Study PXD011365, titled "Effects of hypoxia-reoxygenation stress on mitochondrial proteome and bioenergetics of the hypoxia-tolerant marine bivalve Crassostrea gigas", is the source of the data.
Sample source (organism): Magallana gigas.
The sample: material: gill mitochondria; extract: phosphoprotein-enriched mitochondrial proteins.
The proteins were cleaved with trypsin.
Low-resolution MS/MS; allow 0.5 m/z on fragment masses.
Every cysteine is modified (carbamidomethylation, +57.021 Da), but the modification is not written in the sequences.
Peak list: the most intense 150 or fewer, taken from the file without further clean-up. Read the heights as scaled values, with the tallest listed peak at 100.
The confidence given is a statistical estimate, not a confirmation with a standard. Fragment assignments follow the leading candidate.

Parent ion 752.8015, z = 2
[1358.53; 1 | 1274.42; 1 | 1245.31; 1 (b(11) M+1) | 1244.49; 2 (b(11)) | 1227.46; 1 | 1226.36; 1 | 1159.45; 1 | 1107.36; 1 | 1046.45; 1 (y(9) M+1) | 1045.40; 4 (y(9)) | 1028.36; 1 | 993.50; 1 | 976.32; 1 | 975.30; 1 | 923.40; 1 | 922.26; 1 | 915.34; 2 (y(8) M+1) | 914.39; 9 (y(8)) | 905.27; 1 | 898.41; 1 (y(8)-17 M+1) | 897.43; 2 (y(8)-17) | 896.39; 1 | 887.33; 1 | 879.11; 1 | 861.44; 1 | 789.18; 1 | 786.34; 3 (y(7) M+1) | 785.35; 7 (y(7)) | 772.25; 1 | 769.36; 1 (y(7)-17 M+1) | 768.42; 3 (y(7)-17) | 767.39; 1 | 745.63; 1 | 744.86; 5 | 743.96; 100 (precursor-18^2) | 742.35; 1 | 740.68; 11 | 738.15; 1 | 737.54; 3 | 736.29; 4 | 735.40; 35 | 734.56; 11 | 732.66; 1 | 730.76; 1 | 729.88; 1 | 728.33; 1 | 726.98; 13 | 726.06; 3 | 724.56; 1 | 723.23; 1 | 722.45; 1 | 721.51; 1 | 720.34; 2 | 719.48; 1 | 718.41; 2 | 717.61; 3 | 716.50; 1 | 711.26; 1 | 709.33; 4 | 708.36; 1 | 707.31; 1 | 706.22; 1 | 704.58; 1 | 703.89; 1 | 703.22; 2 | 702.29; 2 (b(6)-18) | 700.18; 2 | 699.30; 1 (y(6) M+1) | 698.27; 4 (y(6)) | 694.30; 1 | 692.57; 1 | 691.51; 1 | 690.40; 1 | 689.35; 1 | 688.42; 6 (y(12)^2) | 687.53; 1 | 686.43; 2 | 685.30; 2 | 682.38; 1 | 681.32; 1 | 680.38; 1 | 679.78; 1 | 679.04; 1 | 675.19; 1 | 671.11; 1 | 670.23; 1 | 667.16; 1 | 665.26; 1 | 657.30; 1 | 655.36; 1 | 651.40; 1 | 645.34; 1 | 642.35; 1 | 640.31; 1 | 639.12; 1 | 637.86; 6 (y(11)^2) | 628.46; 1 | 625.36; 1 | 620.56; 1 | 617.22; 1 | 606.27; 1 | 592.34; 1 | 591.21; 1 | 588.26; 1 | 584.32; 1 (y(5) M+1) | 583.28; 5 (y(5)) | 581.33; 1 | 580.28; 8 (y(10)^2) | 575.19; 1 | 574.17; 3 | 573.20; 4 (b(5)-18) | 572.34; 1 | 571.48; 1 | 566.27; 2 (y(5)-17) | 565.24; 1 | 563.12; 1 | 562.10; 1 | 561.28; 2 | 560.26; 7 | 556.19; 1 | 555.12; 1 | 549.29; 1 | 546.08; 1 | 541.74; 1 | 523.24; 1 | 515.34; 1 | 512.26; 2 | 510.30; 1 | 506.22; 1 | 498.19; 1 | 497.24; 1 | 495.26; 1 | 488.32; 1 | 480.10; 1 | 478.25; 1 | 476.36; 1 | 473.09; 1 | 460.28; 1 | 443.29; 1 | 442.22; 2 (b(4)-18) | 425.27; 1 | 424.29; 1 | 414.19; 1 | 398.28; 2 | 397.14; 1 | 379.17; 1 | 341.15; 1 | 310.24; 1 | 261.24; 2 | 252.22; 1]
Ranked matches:
1) ETDNMESDANHNK | 0.99
Modifications: none
Calculated monoisotopic mass: 1503.5896 Da
Mass error: -0.8 ppm
Explained intensity: 47%
Cleavages seen: 9 of 12
Residues whose order the peaks leave open: A9-H11, N12-K13